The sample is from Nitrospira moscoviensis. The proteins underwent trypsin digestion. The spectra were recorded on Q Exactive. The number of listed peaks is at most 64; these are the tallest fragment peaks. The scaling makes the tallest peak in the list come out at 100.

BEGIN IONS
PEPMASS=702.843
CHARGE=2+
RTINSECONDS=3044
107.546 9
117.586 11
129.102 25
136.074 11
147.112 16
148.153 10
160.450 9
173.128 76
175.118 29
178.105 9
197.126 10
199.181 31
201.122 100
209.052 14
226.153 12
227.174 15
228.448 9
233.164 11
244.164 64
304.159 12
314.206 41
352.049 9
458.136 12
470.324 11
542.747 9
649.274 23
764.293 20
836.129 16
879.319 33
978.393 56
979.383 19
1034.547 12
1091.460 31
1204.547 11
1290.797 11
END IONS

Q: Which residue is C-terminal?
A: Arginine (R)

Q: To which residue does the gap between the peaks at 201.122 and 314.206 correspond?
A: Delta = 113.084; match: leucine or isoleucine (L/I) (residue mass 113.084).

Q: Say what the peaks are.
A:
ion	m/z
a2	173.128
y1	175.118
internal IL-CO	199.181
b2	201.122
internal IL	227.174
y2	304.159
b3	314.206
y5	649.274
y6	764.293
y7	879.319
y8	978.393
y9	1091.460
y10	1204.547

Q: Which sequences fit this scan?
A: SILIVDDSEEER, probability 99%